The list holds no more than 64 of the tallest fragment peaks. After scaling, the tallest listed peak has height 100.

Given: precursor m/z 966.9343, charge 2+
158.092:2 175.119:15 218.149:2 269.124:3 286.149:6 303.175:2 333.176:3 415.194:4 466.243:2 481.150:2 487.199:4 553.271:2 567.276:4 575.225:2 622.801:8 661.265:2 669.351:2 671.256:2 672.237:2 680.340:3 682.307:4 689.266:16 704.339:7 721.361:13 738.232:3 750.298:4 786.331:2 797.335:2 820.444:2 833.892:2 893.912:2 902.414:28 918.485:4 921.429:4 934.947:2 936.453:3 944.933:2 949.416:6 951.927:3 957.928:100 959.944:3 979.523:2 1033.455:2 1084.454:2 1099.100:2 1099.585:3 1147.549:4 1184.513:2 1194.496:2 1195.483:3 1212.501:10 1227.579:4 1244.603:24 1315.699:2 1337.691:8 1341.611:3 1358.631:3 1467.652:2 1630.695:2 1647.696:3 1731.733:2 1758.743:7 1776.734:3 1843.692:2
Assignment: EREC(cam)NPPNSQPASYQR (prob. 99%)
PTMs: carbamidomethylation on C4
Molecular formula: C78H121N27O29S
Monoisotopic mass: 1931.8544 Da
Bonds covered: 13 of 15
From protein: Peptidyl-prolyl cis-trans isomerase G (Ppig, A2AR02)
Position in protein: 305-320
Organism: Mus musculus
Neutral mass: 1931.854 Da
Residues the ladder does not order: P7-N8, P11-A12
Peaks accounted for: p-H2O^2 957.928, y15^2 902.414, y11 1244.603, b5 689.266, y1 175.119, y6 721.361, b10 1212.501, y11^2 622.801, b15 1758.743, y6-NH3 704.339, b2 286.149, b3 415.194, y11-NH3 1227.579, y10 1147.549, y12 1358.631, y14 1647.696, b2-NH3 269.124, y12-NH3 1341.611, y8 936.453, b10-NH3 1195.483, b14 1630.695, a5 661.265, b9 1084.454, b10-H2O 1194.496, y9-NH3 1033.455, y15-NH3^2 893.912, y4 553.271, b5-NH3 672.237, b6 786.331, y3 466.243, b13 1467.652, a10 1184.513, b5-H2O 671.256, y2 303.175, y1-NH3 158.092, b4 575.225

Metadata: The material is from Mus musculus. The data come from Q Exactive Plus.